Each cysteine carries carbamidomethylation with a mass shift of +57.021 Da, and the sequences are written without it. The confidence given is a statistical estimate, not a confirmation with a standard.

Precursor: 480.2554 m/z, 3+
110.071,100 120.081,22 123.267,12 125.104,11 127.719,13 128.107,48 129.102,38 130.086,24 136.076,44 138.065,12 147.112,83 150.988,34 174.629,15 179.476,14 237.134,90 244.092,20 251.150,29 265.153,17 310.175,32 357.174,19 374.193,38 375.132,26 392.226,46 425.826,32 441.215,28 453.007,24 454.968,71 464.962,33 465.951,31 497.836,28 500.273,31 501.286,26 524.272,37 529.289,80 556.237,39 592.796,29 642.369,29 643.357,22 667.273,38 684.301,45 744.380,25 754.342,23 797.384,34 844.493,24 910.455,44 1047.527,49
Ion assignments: 147.112: y_1+ +K; 310.175: y_2+ +Y; 441.215: y_3+ +M; 556.237: y_4+ +D; 684.301: y_5+ +Q; 797.384: y_6+ +L; 1047.527: y_8+ +HI; 524.272: y_8++; 592.796: y_9++ +H; 392.226: b_3+ +(+42.01)-LVH; 529.289: b_4+ +H; 642.369: b_5+ +I; 129.102: y_1-H2O+; 130.086: y_1-NH3+; 667.273: y_5-NH3+; 128.107: a_1+; 237.134: int. VH; 244.092: int. QD; 251.150: int. HI; 357.174: int. LQD; 374.193: int. VHH; 375.132: int. QDM; 110.071: H immonium; 136.076: Y immonium
Best match: (+42.01)-LVHHILQDMYK (confidence 99%)
Chemical formula: C66H103N17O17S
Monoisotopic mass: 1437.7439 Da
Mass error: +0.4 ppm
Cleavages seen: 9 of 10
Taxon: Homo sapiens
Residues whose order the peaks leave open: L1-V2

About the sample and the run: Sample from Homo sapiens. Digestion of the proteins employed trypsin. Fragmentation mode: HCD.